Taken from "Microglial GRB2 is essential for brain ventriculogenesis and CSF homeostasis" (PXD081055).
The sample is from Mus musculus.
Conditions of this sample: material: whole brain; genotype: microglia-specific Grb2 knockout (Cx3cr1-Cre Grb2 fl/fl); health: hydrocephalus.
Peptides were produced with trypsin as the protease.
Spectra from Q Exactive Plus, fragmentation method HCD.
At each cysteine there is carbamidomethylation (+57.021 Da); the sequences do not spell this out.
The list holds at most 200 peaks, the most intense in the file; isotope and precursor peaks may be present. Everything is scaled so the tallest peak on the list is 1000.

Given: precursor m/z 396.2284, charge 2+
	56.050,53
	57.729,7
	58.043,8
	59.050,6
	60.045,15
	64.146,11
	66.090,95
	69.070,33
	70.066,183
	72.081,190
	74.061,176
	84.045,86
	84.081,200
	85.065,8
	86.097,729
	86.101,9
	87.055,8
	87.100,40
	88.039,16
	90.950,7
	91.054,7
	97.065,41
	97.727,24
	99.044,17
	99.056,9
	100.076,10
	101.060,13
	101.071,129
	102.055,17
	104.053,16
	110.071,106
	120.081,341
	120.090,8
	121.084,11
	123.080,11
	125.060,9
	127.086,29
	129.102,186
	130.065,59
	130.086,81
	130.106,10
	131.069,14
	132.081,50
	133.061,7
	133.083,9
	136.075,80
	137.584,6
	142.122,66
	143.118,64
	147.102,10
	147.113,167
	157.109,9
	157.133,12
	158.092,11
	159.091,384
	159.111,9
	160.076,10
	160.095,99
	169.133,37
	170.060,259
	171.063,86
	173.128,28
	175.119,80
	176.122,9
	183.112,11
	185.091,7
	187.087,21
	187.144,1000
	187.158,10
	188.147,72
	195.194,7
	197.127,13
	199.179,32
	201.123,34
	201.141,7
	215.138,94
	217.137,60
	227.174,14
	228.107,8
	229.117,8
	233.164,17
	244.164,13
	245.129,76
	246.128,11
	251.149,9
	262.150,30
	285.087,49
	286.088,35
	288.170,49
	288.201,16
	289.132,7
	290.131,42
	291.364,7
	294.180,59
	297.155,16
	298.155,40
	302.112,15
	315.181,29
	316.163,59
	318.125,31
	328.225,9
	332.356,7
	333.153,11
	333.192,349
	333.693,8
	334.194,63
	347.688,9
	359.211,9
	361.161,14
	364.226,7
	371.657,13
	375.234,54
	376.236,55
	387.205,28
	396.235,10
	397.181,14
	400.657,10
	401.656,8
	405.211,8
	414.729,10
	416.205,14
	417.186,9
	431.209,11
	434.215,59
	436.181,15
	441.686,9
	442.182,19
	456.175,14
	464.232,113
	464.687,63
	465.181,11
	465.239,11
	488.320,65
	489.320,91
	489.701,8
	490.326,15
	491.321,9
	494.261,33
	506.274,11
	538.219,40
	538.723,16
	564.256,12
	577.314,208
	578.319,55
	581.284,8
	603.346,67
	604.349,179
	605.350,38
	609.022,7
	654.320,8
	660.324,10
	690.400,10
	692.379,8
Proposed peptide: TLLMASR
Match confidence: strong
Other contenders: none in contention
Theoretical neutral mass: 790.4371 Da
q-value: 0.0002
Protein: Cgn protein (Cgn, Q32NZ7)
Measured neutral mass: 790.442 Da
Stretches of unproven order: none
Peaks accounted for: a2 187.144, imm L/I 86.097, y3 333.192, y5 577.314, a1 74.061, y4 464.232, b2 215.138, y1 175.119, y2-17 245.129, a2 M+1 188.147, y3 M+1 334.194, y3-17 316.163, y5 M+1 578.319, imm L/I M+1 87.100, y2 262.150, y3-18 315.181, imm M 104.053, imm S 60.045, b2-18 197.127, y4 M+1 465.239, y1-17 158.092, y6 690.400, b3 328.225, y1-18 157.109, y1 M+1 176.122